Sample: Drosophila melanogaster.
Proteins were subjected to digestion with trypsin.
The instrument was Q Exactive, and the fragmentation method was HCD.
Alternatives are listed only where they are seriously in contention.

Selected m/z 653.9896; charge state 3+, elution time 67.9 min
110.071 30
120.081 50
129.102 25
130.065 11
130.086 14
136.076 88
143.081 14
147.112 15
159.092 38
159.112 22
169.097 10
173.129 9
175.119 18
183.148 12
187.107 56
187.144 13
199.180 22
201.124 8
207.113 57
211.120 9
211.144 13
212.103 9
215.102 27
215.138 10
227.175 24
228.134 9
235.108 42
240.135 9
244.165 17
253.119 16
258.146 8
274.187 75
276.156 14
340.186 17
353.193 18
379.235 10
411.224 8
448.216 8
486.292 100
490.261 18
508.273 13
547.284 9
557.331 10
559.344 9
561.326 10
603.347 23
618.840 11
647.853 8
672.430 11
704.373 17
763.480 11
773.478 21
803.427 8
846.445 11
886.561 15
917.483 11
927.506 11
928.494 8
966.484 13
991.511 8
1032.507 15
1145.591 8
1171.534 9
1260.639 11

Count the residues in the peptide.
18 residues long.

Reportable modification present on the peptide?
None.

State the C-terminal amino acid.
R = arginine.

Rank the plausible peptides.
YAVAGTHDIDAGWLTDVR
Reliability: 0.99
Alternative assignments: none

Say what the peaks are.
110.071 = imm H | 136.076 = imm Y | 159.092 = imm W | 175.119 = y1 | 207.113 = a2 | 228.134 = int(VAG) | 235.108 = b2 | 274.187 = y2 | 490.261 = y4 | 603.347 = y5 | 846.445 = y7 | 917.483 = y8 | 1032.507 = y9 | 1145.591 = y10 | 1171.534 = b12